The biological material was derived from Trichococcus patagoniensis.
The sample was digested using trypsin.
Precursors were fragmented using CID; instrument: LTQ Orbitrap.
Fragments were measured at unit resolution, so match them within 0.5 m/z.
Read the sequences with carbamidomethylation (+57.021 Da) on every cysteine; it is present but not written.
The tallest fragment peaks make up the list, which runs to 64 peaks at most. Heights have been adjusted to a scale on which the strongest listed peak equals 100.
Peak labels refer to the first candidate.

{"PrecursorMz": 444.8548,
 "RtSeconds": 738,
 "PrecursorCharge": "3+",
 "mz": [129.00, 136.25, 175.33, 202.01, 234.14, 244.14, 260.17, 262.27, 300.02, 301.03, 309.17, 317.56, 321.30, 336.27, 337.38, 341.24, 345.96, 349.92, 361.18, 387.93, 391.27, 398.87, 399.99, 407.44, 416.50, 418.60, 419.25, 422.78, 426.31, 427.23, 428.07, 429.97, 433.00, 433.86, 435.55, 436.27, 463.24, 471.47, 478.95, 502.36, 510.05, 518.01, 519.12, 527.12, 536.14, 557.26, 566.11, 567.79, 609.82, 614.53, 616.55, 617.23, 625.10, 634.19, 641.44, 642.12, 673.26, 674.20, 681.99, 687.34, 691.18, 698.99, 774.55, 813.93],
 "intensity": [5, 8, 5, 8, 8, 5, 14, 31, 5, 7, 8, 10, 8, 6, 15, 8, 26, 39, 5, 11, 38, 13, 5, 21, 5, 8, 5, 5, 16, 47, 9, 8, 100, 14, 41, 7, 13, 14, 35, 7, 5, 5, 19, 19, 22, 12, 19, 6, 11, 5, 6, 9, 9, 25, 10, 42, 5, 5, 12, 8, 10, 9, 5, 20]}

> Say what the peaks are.
202.01: b2
260.17: y4++
262.27: y2
317.56: y5++
341.24: b6-H2O++
345.96: y6++
349.92: b6++
391.27: y3
407.44: b7++
427.23: y7++
471.47: b8++
478.95: b4
519.12: y4
527.12: b9-H2O++
536.14: b9++
566.11: y9++
609.82: y10++
634.19: y5
642.12: b5
674.20: y6-NH3
691.18: y6
698.99: b6

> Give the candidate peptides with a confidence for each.
#1 NSYNYGDQESR (very high, 99%)

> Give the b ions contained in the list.
b2, b4, b5, b6, b7, b8 and b9.

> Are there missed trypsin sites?
No missed sites.